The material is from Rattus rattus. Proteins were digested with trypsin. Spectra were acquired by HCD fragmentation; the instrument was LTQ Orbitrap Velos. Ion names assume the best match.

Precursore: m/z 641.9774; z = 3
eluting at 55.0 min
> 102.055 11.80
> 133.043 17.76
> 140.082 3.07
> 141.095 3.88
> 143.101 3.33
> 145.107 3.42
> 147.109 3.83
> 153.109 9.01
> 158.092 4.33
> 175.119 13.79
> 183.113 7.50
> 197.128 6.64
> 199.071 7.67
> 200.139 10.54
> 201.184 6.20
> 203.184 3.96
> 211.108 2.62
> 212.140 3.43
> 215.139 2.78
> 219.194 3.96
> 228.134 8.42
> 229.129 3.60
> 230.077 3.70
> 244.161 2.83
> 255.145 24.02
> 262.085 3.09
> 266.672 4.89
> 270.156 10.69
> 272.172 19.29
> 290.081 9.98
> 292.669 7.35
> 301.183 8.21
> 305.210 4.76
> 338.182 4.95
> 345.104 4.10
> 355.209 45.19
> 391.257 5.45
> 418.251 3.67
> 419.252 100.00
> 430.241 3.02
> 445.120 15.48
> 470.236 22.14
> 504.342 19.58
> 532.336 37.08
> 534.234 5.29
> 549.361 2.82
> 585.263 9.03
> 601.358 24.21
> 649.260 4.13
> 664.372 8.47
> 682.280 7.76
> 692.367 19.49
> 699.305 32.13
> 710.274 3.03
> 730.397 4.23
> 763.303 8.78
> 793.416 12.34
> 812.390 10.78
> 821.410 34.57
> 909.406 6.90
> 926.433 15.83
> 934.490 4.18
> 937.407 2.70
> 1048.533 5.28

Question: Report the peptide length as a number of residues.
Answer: Its length is 13 residues.

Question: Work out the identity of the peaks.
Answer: 175.119 -> y1 +R, 272.172 -> y2 +P, 534.234 -> y4 +DM(+15.99), 649.260 -> y5 +D, 763.303 -> y6 +N, 419.252 -> b1 +(+304.21)-N, 532.336 -> b2 +L, 692.367 -> b3 +C(+57.02), 821.410 -> b4 +E, 934.490 -> b5 +I, 1048.533 -> b6 +N, 158.092 -> y1-NH3, 255.145 -> y2-NH3, 355.209 -> y3-CH4SO, 470.236 -> y4-CH4SO, 585.263 -> y5-CH4SO, 699.305 -> y6-CH4SO, 812.390 -> y7-CH4SO, 926.433 -> y8-CH4SO, 391.257 -> a1, 504.342 -> a2, 664.372 -> a3, 793.416 -> a4, 200.139 -> int IN-CO, 228.134 -> int IN, 230.077 -> int ND, 262.085 -> int C(+57.02)E-CO, 290.081 -> int C(+57.02)E, 345.104 -> int NDD, 102.055 -> immonium E, 133.043 -> immonium C(cam), 305.210 -> cleaved tag

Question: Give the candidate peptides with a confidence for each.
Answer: (+304.21)-NLC(+57.02)EININDDM(+15.99)PR [99%]

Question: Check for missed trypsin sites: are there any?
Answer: It has none.

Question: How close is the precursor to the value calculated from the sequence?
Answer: We calculate m/z 641.9784, so the error is -1.5 ppm.

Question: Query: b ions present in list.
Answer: b1, b2, b3, b4, b5 and b6.